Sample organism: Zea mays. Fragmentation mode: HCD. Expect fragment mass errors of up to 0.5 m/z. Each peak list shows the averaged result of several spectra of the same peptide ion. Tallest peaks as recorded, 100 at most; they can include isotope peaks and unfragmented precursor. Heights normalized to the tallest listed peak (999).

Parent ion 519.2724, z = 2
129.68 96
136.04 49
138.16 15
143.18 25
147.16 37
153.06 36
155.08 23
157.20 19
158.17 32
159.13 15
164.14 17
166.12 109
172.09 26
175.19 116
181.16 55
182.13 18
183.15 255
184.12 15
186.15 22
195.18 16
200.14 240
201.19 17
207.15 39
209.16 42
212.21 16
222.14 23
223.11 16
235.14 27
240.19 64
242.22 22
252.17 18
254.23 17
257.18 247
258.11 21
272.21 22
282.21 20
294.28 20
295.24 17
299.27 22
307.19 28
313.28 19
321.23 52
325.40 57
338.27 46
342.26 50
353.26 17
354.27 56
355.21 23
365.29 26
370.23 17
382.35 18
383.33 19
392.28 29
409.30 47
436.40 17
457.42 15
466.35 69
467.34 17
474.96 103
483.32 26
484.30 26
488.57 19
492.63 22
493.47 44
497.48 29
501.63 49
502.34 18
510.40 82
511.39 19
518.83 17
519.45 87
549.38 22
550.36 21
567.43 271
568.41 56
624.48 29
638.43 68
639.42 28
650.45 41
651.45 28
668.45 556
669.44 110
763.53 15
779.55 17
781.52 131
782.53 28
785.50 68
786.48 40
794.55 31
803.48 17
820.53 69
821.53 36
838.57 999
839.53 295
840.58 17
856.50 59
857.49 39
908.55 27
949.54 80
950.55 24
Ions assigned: 158.17 y1-NH3, 175.19 y1, 183.15 b2-NH3, 200.14 b2, 240.19 b3-NH3, 257.18 b3, 321.23 y2-NH3, 338.27 y2, 342.26 a4, 392.28 y3-NH3, 409.30 y3, 474.96 y9-H2O++, 549.38 y5-H2O, 567.43 y5, 568.41 y5 iso1, 650.45 y6-H2O, 668.45 y6, 669.44 y6 iso1, 781.52 y7, 782.53 y7 iso1, 820.53 y8-H2O, 838.57 y8, 839.53 y8 iso1, 949.54 y9-NH3, 950.55 y9-NH3 iso1
Best candidate: AQGLTGTAYR
Confidence in the match: 99%
Mods: none
Chemical formula: C44H72N14O15
Monoisotopic mass: 1036.5302 Da
Explained intensity: 63%
Bonds covered: 7 of 9